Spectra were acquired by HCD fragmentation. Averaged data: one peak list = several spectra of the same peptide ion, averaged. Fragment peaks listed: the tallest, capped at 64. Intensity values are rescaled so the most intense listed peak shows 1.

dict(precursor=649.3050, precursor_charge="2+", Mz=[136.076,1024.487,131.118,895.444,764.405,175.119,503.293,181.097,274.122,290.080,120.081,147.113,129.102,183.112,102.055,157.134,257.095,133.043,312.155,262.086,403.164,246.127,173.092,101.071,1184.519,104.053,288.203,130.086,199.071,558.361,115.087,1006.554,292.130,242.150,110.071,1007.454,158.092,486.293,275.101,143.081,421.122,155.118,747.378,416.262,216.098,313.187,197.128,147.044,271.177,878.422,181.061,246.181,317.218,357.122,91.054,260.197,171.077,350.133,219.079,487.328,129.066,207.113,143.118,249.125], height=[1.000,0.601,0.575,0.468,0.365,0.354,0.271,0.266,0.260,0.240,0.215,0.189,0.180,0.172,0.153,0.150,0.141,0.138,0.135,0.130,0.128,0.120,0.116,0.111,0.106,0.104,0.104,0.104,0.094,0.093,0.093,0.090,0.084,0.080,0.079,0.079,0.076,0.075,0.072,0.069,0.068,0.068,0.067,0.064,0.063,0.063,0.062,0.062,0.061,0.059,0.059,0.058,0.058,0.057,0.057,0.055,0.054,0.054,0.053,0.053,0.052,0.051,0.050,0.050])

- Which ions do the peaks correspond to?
  101.071 Q immonium; 102.055 E immonium; 104.053 M immonium; 120.081 F immonium; 133.043 C(cam) immonium; 158.092 y1-NH3+; 175.119 y1+; 246.127 a2+; 271.177 y2-NH3+; 274.122 b2+; 288.203 y2+; 403.164 b3+; 416.262 y3+; 421.122 internal C[Carbamidomethyl]EM; 503.293 y4+; 747.378 y6-NH3+; 764.405 y6+; 878.422 y7-NH3+; 895.444 y7+; 1007.454 y8-NH3+; 1024.487 y8+; 1184.519 y9+

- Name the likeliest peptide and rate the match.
  LC[Carbamidomethyl]EMNFSQLR
How sure: near certain, 99%

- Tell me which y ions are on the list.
  y1, y2, y3, y4, y6, y7, y8 and y9.

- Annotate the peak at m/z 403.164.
  m/z 403.164 corresponds to b3+, i.e. the first 3 residues (LCE), charge 1+.

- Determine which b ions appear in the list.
  b2 and b3.

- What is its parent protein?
  Uncharacterized protein YqiB (yqiB, P0ADU7), residues 14 to 23.